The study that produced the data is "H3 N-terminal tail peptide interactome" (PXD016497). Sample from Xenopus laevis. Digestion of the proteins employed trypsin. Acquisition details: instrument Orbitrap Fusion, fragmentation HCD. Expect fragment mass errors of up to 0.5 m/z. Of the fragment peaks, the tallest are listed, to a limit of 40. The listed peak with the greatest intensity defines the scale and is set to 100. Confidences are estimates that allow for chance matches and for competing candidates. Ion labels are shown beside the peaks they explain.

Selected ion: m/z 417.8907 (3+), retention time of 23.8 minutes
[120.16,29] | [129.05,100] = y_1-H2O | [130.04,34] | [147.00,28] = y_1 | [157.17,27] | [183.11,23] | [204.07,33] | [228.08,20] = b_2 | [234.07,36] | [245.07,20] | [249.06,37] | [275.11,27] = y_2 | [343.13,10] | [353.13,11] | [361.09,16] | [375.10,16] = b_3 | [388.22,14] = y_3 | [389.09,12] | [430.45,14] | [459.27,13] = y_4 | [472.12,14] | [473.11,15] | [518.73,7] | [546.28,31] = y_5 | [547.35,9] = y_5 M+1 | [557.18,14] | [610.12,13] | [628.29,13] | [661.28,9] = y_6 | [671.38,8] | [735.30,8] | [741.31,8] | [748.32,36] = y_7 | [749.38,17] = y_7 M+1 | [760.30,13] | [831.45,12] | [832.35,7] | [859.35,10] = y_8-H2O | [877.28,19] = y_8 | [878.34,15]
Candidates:
  LNFESDSALKK, 0.99
Molecular formula: C55H90N14O19
Theoretical neutral mass: 1250.6507 Da
Bond coverage: 9 of 10
From protein: Ubiquitin carboxyl-terminal hydrolase (uchl3.L, Q5XHE2)
Residues: 111-121
Organism: Xenopus laevis